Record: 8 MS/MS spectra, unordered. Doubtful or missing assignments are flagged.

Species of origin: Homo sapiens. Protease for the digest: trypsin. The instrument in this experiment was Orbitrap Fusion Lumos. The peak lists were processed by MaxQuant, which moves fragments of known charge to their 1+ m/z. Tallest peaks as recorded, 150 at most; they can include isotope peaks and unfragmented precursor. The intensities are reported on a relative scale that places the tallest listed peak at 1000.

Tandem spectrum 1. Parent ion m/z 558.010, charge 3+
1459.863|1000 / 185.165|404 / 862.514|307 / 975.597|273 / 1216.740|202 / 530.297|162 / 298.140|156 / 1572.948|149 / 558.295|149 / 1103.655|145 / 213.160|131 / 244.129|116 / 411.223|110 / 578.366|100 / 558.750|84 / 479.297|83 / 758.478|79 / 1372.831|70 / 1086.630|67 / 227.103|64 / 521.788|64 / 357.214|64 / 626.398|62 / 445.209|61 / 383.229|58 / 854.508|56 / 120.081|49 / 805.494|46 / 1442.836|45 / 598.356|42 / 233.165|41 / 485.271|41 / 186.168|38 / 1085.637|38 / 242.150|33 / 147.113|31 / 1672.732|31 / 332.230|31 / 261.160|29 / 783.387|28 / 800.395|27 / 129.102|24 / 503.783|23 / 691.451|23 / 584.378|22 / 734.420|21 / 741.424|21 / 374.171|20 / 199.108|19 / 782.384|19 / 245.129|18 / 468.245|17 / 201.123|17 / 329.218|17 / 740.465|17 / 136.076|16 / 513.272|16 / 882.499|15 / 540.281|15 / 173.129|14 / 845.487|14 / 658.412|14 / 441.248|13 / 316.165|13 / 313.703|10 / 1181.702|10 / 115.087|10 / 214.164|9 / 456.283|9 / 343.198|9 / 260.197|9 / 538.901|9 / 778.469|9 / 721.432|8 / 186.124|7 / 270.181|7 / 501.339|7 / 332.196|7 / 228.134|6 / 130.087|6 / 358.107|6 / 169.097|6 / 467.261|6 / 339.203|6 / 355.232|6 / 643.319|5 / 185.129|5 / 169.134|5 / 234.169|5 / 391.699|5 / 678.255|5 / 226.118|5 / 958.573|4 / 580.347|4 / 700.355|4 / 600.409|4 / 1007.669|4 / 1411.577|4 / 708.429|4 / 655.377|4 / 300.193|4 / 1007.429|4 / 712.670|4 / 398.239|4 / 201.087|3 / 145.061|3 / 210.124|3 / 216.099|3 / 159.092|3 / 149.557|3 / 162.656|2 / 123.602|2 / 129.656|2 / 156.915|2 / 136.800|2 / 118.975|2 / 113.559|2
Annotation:
ion	m/z
imm F	120.081
y1-H2O	129.102
y1-NH3	130.087
int(SG)	145.061
y1	147.113
int(IS-CO)	173.129
a2	185.165
a2+i	186.168
int(IS)	201.123
b2	213.160
b2+i	214.164
int(SGV-H2O)	226.118
int(NI)	228.134
int(LQ)	242.150
int(SGV)	244.129
int(GVL)	270.181
b3	300.193
a4	329.218
y2	332.230
b4-H2O	339.203
int(LQL)	355.232
b4	357.214
int(GVLQ)	398.239
b5	456.283
y3	479.297
y4	578.366
y11^2	658.412
y5	691.451
y13-H2O^2	721.432
y14-NH3^2	778.469
y6	805.494
y7-NH3	845.487
y7	862.514
y8-NH3	958.573
y8	975.597
y9-NH3	1086.630
y9	1103.655
y10	1216.740
y12	1372.831
y13-NH3	1442.836
y13	1459.863
y14	1572.948
Sequences that fit:
- VISGVLQLGNIVFK[+57.0215]K (prob. 90%)
Calculated monoisotopic mass: 1671.0083 Da | Measured neutral mass: 1671.008 Da

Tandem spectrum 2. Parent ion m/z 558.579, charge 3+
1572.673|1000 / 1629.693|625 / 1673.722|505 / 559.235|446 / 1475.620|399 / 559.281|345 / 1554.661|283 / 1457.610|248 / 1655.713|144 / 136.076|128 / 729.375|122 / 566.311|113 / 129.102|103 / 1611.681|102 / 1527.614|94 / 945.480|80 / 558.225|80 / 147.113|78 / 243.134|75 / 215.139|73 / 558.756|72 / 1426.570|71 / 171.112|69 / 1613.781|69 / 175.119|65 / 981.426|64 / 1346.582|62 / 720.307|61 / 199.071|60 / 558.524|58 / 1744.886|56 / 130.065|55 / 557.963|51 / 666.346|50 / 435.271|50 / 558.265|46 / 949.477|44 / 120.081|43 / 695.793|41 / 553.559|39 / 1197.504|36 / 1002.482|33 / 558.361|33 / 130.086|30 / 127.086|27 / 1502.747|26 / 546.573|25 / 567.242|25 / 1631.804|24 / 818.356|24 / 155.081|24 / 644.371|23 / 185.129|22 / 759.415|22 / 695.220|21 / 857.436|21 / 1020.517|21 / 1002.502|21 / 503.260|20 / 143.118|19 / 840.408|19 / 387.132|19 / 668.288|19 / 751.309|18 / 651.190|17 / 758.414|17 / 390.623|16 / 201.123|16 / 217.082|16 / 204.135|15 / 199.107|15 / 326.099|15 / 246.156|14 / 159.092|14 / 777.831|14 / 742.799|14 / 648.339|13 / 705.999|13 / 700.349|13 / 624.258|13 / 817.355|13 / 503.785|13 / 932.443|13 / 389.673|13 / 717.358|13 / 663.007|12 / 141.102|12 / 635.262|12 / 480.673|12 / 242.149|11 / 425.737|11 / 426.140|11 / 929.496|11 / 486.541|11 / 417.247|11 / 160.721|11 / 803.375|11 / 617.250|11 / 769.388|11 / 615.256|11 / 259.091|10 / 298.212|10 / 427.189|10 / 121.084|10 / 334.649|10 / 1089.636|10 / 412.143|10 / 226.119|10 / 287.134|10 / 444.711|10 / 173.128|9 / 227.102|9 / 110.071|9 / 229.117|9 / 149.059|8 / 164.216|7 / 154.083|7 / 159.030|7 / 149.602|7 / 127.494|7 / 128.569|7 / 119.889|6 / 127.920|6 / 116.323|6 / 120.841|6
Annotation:
ion	m/z
imm F	120.081
imm F+i	121.084
y1-H2O	129.102
y1-NH3	130.086
y1	147.113
a2	171.112
int(AL)	185.129
b2	199.107
int(EV-CO)	201.123
int(LE-CO)	215.139
int(PE)	227.102
int(EV)	229.117
int(LE)	243.134
y7^2	425.737
y10-H2O^2	615.256
y10^2	624.258
y5-H2O	648.339
y5	666.346
b6	695.220
y13-H2O^2	777.831
y11	1346.582
y12-H2O	1457.610
y12	1475.620
b13	1527.614
y13-H2O	1554.661
y13	1572.673
precursor	1673.722
Sequences that fit:
- TPEVDDEALEKFDK with a calcium ion in place of two protons (+37.947 Da) (unlocalised) (prob. 90%)
Measured neutral mass: 1672.715 Da

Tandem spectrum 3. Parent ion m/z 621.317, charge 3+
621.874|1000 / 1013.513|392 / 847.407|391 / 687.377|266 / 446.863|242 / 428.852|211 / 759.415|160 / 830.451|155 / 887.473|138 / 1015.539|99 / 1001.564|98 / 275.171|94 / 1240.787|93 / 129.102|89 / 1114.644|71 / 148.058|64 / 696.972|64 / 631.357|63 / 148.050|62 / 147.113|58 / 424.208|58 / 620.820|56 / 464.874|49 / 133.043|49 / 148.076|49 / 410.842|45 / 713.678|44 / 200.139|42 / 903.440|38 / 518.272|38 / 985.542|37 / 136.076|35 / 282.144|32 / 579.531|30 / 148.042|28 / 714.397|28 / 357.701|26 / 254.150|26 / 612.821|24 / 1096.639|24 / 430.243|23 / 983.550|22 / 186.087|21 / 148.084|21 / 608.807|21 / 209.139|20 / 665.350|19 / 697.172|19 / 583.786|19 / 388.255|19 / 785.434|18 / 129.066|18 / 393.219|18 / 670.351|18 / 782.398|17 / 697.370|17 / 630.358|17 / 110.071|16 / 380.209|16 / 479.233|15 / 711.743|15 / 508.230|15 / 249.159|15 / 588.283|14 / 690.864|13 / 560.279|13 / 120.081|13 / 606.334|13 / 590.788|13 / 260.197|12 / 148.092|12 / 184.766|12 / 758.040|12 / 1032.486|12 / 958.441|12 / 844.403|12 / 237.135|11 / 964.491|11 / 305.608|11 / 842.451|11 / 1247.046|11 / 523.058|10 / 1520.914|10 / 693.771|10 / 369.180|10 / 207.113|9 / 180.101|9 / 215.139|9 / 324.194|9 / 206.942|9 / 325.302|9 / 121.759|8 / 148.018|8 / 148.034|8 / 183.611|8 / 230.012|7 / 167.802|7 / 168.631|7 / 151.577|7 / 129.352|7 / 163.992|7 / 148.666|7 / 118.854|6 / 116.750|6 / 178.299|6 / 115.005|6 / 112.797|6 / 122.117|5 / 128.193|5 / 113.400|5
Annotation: none made
Sequences that fit: unassigned
Measured neutral mass: 1860.929 Da

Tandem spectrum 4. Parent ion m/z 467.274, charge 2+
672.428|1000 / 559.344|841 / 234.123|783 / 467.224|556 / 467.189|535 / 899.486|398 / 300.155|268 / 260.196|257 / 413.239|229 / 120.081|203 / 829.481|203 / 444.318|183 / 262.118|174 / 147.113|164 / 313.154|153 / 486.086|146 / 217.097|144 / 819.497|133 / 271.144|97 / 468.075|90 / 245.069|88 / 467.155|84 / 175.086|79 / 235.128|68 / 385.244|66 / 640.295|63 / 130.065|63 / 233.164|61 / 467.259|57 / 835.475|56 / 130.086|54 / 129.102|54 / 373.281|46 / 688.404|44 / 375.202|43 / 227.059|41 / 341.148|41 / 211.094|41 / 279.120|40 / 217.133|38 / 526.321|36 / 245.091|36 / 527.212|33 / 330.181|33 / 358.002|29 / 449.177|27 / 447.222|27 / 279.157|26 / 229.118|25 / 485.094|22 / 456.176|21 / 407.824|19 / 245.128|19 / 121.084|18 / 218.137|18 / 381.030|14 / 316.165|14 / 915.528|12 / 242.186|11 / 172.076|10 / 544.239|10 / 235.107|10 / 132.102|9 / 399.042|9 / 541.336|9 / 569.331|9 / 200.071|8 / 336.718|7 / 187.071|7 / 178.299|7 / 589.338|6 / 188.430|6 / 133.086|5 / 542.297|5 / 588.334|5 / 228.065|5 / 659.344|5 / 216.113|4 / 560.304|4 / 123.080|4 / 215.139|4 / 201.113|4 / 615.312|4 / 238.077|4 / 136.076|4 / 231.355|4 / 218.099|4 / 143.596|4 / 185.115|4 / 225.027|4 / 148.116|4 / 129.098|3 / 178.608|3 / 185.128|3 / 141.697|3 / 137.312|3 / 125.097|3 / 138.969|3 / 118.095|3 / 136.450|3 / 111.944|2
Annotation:
ion	m/z
imm F	120.081
imm F+i	121.084
y1-H2O	129.102
y1-NH3	130.086
y1	147.113
y1+i	148.116
y2-H2O	242.186
y2	260.196
int(DAL)	300.155
y3	373.281
b3	375.202
int(DALL)	413.239
y4	444.318
int(FDAL)	447.222
y5-H2O	541.336
b5-NH3	544.239
y5	559.344
y6-H2O	688.404
Sequences that fit:
- INFDALLK (prob. 85%)
- anything else (prob. 15%)
Calculated monoisotopic mass: 932.5331 Da | Measured neutral mass: 932.533 Da

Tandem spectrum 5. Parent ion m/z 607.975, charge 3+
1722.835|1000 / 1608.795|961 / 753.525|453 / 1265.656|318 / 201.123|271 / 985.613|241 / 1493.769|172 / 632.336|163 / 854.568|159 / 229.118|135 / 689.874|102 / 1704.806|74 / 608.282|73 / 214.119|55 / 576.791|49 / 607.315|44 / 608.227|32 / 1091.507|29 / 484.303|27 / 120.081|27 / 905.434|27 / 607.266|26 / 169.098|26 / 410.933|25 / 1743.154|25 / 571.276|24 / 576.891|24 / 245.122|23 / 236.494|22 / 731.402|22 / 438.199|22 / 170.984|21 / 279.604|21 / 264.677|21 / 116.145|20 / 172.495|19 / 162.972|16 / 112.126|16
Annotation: none made
Sequences that fit: none found
Measured neutral mass: 1820.903 Da

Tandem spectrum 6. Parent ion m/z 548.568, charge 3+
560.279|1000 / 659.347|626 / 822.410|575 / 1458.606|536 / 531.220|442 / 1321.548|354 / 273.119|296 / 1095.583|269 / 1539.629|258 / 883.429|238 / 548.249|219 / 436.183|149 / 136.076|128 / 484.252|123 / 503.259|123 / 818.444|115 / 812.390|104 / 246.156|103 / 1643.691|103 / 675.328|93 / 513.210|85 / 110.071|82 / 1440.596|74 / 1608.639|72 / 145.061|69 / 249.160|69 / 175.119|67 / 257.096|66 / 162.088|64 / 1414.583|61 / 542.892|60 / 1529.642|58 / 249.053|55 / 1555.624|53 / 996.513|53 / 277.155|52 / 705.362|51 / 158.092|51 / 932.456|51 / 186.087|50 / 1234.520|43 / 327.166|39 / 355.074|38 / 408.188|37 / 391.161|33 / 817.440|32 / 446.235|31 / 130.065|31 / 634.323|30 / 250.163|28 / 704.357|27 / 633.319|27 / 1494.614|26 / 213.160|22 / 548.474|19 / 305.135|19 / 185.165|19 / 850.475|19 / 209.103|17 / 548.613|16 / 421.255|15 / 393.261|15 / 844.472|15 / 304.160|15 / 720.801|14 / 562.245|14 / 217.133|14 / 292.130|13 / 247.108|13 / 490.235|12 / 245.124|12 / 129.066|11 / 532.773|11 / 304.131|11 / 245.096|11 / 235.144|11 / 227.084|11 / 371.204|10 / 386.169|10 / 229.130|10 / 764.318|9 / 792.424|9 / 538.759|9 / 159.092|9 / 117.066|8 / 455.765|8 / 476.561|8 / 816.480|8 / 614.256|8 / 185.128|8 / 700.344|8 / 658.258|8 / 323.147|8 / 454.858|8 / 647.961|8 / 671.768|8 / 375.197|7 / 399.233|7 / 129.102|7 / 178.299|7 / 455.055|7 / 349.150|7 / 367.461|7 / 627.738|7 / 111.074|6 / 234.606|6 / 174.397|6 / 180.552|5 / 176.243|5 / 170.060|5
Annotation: none made
Sequences that fit: no confident match
Measured neutral mass: 1642.682 Da

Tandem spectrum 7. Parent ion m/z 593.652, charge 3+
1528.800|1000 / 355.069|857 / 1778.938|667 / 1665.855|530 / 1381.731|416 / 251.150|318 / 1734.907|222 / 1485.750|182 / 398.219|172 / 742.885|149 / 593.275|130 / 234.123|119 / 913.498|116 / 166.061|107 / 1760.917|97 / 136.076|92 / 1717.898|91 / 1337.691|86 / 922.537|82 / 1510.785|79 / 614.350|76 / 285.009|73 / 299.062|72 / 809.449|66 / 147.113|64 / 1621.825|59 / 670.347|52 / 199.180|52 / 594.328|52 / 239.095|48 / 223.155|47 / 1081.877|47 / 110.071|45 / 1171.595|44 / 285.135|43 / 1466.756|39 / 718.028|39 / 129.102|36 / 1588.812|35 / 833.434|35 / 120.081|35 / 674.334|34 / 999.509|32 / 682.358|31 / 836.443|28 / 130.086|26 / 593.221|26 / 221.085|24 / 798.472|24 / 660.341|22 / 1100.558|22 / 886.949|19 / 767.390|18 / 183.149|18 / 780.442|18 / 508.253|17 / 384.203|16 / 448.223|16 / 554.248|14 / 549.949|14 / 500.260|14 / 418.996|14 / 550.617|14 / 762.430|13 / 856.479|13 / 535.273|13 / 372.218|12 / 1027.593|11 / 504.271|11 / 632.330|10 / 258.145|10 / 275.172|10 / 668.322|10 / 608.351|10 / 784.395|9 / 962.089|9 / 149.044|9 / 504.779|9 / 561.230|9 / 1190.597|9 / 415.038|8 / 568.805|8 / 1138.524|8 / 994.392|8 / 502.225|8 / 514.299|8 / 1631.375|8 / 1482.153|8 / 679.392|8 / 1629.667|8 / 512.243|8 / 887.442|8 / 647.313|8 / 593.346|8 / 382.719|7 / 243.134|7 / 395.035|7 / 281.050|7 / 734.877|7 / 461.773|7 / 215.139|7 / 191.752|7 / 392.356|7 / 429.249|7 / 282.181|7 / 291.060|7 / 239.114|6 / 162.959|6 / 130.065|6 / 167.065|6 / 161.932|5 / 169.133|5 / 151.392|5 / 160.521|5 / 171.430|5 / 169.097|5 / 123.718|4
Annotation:
ion	m/z
imm H	110.071
imm F	120.081
y1-H2O	129.102
y1-NH3	130.086
imm Y	136.076
y1	147.113
int(AP)	169.097
a2	223.155
b2	251.150
int(PLA)	282.181
int(HF)	285.135
b3	398.219
int(FPLA)	429.249
y9^2	500.260
b5	608.351
b6	679.392
y13-H2O^2	682.358
b7-H2O	762.430
b7	780.442
y15^2	833.434
y8	836.443
y9	999.509
y10	1100.558
y11	1171.595
y13	1381.731
y14-H2O	1510.785
y14	1528.800
y15	1665.855
precursor	1778.938
Sequences that fit:
- IHFPLATYAPVISAEK with a sodium ion in place of a proton (+21.982 Da); the site is not settled (prob. 90%)
Measured neutral mass: 1777.934 Da

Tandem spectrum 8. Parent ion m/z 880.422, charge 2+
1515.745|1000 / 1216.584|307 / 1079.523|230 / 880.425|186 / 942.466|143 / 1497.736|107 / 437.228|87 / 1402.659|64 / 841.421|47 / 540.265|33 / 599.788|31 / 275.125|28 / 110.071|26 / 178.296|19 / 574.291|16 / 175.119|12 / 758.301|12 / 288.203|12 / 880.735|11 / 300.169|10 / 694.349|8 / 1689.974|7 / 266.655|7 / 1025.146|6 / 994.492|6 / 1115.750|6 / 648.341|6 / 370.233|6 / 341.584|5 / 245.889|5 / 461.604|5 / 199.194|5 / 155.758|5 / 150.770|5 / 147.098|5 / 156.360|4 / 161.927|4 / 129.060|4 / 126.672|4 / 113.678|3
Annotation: none made
Sequences that fit: unidentified
Measured neutral mass: 1758.829 Da